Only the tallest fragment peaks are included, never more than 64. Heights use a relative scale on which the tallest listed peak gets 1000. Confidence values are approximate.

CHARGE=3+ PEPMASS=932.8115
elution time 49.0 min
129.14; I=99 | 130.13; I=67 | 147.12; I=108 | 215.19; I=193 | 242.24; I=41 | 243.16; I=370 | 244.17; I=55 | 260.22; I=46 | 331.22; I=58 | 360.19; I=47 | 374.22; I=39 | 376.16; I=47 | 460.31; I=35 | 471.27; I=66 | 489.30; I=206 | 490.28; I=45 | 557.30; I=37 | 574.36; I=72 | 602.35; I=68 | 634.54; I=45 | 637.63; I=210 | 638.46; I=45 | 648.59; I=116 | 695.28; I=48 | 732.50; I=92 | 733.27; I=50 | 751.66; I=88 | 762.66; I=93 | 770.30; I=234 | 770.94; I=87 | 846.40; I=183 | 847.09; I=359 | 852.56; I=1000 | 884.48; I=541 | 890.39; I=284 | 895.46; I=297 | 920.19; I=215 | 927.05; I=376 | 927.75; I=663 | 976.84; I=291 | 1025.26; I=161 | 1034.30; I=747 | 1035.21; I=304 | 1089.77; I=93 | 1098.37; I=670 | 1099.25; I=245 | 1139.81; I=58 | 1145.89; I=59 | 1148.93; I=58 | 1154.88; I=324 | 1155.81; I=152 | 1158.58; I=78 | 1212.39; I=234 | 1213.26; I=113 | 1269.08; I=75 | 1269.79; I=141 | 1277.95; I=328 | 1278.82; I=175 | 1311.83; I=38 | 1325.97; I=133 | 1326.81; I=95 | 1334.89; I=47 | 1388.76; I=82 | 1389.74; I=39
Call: LEMDLKDLEAHIDTANKNREEAIK
Conf.: 99%
Molecular formula: C118H198N34O42S
Calculated mass: 2795.4124 Da
Precursor error: +0.1 ppm
Share of listed intensity explained: 68%
Cleavages seen: 16 of 23
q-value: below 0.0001
Protein match: Myosin-9 (Myh9, Q8VDD5)
Organism: Mus musculus
Order taken from the database: E9-A10, T14-E20
Identified fragments: 852.56 = y22+++ | 1034.30 = y18++ | 1098.37 = y19++ | 884.48 = b23+++ | 927.05 = precursor-H2O+++ | 243.16 = b2+ | 1277.95 = y22++ | 1154.88 = y20++ | 895.46 = y23+++ | 976.84 = y17++ | 1212.39 = y21++ | 770.30 = y20+++ | 920.19 = y16++ | 637.63 = y11++ | 489.30 = b4+ | 215.19 = a2+ | 1025.26 = y18-H2O++ | 1325.97 = b23++ | 648.59 = b11++ | 147.12 = y1+ | 129.14 = y1-H2O+ | 762.66 = b13++ | 732.50 = y19+++ | 751.66 = y13++ | 1388.76 = y12+ | 1158.58 = b10+ | 574.36 = a5+ | 602.35 = b5+ | 471.27 = b4-H2O+ | 331.22 = y3+ | 260.22 = y2+ | 490.28 = b4+ isotope | 242.24 = y2-H2O+ | 374.22 = b3+ | 1389.74 = y12+ isotope | 460.31 = y4+

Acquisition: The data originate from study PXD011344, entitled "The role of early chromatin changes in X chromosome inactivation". The sample was prepared from Mus musculus. Nuclear extracts, anti-FLAG M2 magnetic bead IP, on-bead trypsin/LysC digestion, C18 StageTip desalting; nano-LC on 50 cm C18 column, 100 min gradient, Orbitrap Fusion with HCD fragmentation and ion trap MS2; label-free quantification. Digestion of the proteins employed trypsin. Mass spectrometer Orbitrap Fusion, fragmentation HCD. Expect fragment mass errors of up to 0.5 m/z.